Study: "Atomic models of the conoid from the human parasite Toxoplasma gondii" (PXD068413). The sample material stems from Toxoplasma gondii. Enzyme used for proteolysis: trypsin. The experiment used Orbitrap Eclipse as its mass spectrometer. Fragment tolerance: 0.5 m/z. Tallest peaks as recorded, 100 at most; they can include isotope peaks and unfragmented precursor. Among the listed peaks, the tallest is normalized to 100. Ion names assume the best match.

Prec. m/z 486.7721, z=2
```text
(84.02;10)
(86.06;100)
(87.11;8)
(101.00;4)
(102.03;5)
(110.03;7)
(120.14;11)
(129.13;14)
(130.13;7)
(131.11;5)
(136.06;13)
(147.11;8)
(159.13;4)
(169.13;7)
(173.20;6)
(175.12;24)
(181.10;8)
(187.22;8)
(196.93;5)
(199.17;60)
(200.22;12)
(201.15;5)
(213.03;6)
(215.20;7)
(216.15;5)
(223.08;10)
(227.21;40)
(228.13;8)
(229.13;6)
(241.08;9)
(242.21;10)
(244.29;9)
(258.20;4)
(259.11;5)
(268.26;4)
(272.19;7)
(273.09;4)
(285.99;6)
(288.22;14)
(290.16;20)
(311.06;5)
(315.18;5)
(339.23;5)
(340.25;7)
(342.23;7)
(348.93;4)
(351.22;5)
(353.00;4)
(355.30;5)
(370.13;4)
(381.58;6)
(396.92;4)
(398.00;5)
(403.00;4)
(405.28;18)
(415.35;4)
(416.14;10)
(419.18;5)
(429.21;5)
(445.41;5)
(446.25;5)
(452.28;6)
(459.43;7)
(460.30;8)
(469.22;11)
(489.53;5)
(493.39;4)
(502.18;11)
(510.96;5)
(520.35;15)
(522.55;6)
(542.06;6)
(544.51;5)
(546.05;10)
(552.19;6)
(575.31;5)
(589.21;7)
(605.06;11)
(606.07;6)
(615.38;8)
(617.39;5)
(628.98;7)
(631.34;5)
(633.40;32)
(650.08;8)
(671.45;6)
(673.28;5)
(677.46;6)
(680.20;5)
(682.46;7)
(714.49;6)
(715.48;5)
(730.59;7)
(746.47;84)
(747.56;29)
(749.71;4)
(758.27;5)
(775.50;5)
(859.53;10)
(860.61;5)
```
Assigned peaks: y1 at 175.12, a2 at 199.17, b2 at 227.21, y2-H2O at 272.19, y2 at 290.16, b3 at 340.25, y3 at 405.28, y4-H2O at 502.18, y4 at 520.35, y5-H2O at 615.38, y5 at 633.40, y6 at 746.47, y6 13C at 747.56, y7 at 859.53, y7 13C at 860.61
Peptide: ILLLDDDR (high)
Mods: none
Chemical formula: C42H73N11O15
Calculated monoisotopic mass: 971.5288 Da
Precursor mass error: +0.9 ppm
Explained intensity: 36%
Cleavages seen: 7 of 7
Source protein: Rhoptry protein ROP9 (ROP9, S8F3X8)
Residues: 308-315
Neutral mass: 971.530 Da